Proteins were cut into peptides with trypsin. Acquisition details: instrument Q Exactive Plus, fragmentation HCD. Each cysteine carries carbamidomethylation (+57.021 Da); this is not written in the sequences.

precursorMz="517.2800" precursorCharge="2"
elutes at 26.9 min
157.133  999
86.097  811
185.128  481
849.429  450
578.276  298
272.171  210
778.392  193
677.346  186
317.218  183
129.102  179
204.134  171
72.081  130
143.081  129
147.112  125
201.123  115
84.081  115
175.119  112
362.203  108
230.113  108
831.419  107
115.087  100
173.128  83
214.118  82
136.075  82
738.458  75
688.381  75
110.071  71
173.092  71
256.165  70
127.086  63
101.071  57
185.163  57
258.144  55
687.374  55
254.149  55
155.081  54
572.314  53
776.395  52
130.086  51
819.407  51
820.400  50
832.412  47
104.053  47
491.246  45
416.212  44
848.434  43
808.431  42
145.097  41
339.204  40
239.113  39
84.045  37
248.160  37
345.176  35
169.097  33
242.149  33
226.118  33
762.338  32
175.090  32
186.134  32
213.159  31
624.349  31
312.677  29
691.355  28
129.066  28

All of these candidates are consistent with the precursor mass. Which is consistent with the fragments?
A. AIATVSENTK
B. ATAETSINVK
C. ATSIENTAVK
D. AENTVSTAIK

A, peptide AIATVSENTK. b and y ion matches: 10 for A, 2 for B, 3 for C and 1 for D.

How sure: very strong
Ion assignments: 72.081 = imm V | 84.045 = imm E-H2O | 84.081 = imm K-NH3 | 86.097 = imm L/I | 129.102 = y1-H2O | 130.086 = y1-NH3 | 145.097 = int AT-CO | 147.112 = y1 | 155.081 = int AT-H2O | 157.133 = a2 | 173.092 = int AT | 173.128 = int TV-CO | 185.128 = b2 | 201.123 = int TV | 248.160 = y2 | 256.165 = b3 | 339.204 = b4-H2O | 345.176 = y3-NH3 | 362.203 = y3 | 416.212 = y8-H2O 2+ | 491.246 = y4 | 578.276 = y5 | 677.346 = y6 | 778.392 = y7 | 831.419 = y8-H2O | 849.429 = y8